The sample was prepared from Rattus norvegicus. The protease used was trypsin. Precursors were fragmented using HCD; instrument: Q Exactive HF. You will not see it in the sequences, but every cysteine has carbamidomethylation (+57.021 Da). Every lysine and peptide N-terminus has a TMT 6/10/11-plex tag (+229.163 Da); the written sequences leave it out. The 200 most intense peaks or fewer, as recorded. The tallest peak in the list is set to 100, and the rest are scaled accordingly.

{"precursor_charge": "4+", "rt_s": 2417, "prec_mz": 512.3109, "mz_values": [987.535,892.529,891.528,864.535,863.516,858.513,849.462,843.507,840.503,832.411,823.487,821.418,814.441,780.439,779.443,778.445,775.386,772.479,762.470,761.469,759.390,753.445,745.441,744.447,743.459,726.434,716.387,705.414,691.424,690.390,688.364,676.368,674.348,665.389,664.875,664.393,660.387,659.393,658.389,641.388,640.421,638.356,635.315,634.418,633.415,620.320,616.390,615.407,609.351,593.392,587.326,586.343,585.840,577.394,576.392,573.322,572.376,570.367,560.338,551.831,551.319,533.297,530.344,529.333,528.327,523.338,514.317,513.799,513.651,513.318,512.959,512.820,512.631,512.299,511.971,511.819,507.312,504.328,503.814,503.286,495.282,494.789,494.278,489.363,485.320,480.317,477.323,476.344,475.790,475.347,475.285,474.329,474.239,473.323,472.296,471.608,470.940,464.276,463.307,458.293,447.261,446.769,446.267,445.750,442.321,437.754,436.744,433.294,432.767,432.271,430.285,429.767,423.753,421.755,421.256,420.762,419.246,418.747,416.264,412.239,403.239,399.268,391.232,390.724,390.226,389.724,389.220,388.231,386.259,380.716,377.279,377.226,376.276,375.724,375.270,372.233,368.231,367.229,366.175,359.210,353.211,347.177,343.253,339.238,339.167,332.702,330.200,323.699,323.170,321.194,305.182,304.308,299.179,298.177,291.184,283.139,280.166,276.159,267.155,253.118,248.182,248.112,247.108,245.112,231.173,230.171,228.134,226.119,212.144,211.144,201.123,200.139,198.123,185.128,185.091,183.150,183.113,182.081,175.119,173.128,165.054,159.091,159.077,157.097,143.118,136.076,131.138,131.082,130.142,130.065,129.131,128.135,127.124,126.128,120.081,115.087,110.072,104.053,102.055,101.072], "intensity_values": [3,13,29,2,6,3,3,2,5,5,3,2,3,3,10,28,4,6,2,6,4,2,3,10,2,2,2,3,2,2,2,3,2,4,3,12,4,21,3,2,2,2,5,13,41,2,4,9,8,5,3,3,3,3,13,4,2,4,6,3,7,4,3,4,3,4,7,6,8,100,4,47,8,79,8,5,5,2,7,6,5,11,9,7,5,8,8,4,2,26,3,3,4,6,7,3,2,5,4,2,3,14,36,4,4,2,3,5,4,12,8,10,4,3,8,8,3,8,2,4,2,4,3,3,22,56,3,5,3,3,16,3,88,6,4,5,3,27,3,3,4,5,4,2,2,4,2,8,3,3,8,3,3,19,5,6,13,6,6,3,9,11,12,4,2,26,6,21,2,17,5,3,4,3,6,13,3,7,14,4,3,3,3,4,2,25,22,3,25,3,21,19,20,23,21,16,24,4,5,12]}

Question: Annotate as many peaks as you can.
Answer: 376.276 y1 +K, 475.347 y2 +V, 576.392 y3 +T, 633.415 y4 +G, 761.469 y5 +Q, 858.513 y6 +P, 429.767 y6^2, 840.503 y14^2, 367.229 b1 +H, 464.276 b2 +P, 551.319 b3 +S, 276.159 b3^2, 664.393 b4 +L, 332.702 b4^2, 778.445 b5 +N, 389.724 b5^2, 891.528 b6 +I, 446.267 b6^2, 494.789 b7^2 +P, 615.407 y4-H2O, 616.390 y4-NH3, 743.459 y5-H2O, 744.447 y5-NH3, 372.233 y5-H2O^2, 420.762 y6-H2O^2, 421.256 y6-NH3^2, 533.297 b3-H2O, 267.155 b3-H2O^2, 323.699 b4-H2O^2, 380.716 b5-H2O^2, 437.754 b6-NH3^2, 585.840 b9-H2O^2, 339.238 a1, 131.082 int(GT-CO), 157.097 int(PS-CO), 159.077 int(GT), 173.128 int(SL-CO), 183.113 int(SL-H2O), 183.150 int(IP-CO), 185.091 int(PS), 198.123 int(PQ-CO), 200.139 int(LN-CO), 201.123 int(SL), 211.144 int(IP), 226.119 int(PQ), 228.134 int(LN), 280.166 int(PSL-H2O), 283.139 int(PQG), 298.177 int(PSL), 101.072 Imm-Q, 110.072 Imm-H, 230.171 intact tag, 126.128 reporter ion, 127.124 reporter ion, 128.135 reporter ion, 129.131 reporter ion, 130.142 reporter ion, 131.138 reporter ion, 231.173 intact tag M+1, 299.179 int(PSL) M+1, 368.231 b1 M+1, 377.279 y1 M+1, 390.226 b5^2 M+1, 390.724 b5^2 M+2, 421.755 y6-NH3^2 M+1, 446.769 b6^2 M+1, 577.394 y3 M+1, 586.343 b9-H2O^2 M+1, 634.418 y4 M+1, 762.470 y5 M+1, 779.443 b5 M+1, 892.529 b6 M+1

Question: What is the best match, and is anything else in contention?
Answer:
- HPSLNIPLSPQGTVK: confident